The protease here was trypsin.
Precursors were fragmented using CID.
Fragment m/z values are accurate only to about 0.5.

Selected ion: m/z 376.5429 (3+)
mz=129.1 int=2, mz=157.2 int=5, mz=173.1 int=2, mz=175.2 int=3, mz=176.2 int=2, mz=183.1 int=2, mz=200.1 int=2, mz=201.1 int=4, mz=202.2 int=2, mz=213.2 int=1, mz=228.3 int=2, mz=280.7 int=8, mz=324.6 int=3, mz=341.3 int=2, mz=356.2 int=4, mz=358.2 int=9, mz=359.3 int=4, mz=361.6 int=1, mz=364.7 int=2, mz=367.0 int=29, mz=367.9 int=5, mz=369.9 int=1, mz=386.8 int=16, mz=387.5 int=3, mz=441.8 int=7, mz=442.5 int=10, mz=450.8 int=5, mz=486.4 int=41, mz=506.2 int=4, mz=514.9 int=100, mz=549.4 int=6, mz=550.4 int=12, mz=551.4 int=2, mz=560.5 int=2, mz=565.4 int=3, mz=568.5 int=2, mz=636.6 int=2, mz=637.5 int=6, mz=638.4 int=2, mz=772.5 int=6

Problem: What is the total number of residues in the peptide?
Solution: 11 residues long.

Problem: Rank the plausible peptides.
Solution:
1. VGAQPDASKVR (99%)

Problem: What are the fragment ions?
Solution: 175.2: y1; 200.1: a3; 280.7: y5²⁺; 356.2: b4; 386.8: y7²⁺; 450.8: y8²⁺; 486.4: y9²⁺; 514.9: y10²⁺; 550.4: b6-H2O; 551.4: b6-H2O isotope; 772.5: y7

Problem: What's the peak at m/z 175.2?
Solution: m/z 175.2: y1, the last residue (R), charge 1+.

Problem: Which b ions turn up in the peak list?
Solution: b4.